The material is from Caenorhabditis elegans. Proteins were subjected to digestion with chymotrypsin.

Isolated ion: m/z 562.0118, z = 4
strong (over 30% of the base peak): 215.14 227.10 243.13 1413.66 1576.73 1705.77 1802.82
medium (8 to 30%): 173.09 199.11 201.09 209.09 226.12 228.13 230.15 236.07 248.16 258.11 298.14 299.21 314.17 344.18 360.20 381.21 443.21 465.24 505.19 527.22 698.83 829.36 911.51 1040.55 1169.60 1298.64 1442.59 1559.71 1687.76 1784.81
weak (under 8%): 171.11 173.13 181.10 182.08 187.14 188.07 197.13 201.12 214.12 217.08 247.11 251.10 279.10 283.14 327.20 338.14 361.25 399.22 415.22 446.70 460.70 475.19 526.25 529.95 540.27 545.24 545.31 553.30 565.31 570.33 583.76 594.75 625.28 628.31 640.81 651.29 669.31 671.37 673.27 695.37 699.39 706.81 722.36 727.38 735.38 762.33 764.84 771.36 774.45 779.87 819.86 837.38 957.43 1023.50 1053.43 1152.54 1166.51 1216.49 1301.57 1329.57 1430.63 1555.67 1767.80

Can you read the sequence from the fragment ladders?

With m/z 562.0118 and charge 4+, the precursor has a neutral mass of 2244.018 Da.

y series, C-terminal residue first, counted from water plus a proton (19.018):
y2 248.16: +229.14 = possibly K + T
y3 361.25: +113.09 = L/I
y? 774.45: +413.20 = a gap of unknown composition
y? 911.51: +137.06 = H
y? 1040.55: +129.04 = E
y? 1169.60: +129.05 = E
y? 1298.64: +129.04 = E
y? 1413.66: +115.02 = D
y? 1576.73: +163.07 = Y
y? 1705.77: +129.04 = E
y? 1802.82: +97.05 = P
Last y -> MH+ (whole peptide): 442.21 = a gap of unknown composition

The b-ion series, read from the N-terminus, with a start of 1.007 (one proton):
b2 243.13: +242.12 = possibly E + L/I, or K + N
b3 314.17: +71.04 = A
b4 443.21: +129.04 = E
b5 540.27: +97.06 = P
b6 669.31: +129.04 = E

From these steps alone: <gap 242.12>AEPEYDEEEH<gap 413.20>L<gap 229.14>. Read L as L or I.

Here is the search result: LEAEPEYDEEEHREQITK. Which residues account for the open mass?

LE accounts for the 242.12 gap (calc. 242.127).
REQ accounts for the 413.20 gap (calc. 413.202).
TK accounts for the 229.14 gap (calc. 229.143).
The whole peptide comes to 2244.018 Da, against 2244.018 measured.

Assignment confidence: confident, 99%
Identified fragments: 248.16: y2, 361.25: y3, 774.45: y6, 911.51: y7, 1040.55: y8, 1169.60: y9, 1298.64: y10, 1413.66: y11, 1576.73: y12, 526.25: y12+++, 1705.77: y13, 1802.82: y14, 243.13: b2, 314.17: b3, 443.21: b4, 540.27: b5, 669.31: b6, 230.15: y2-H2O, 640.81: y10-H2O++, 698.83: y11-NH3++, 1559.71: y12-NH3, 779.87: y12-H2O++, 1687.76: y13-H2O, 1784.81: y14-H2O, 957.43: y15-H2O++, 651.29: b6-H2O, 215.14: a2, 415.22: a4, 173.09: internal EA-CO, 199.11: internal EP-CO, 201.09: internal EA, 209.09: internal EP-H2O, 227.10: internal EP, 251.10: internal YD-CO, 258.11: internal EQ, 279.10: internal YD, 298.14: internal AEP, 505.19: internal PEYD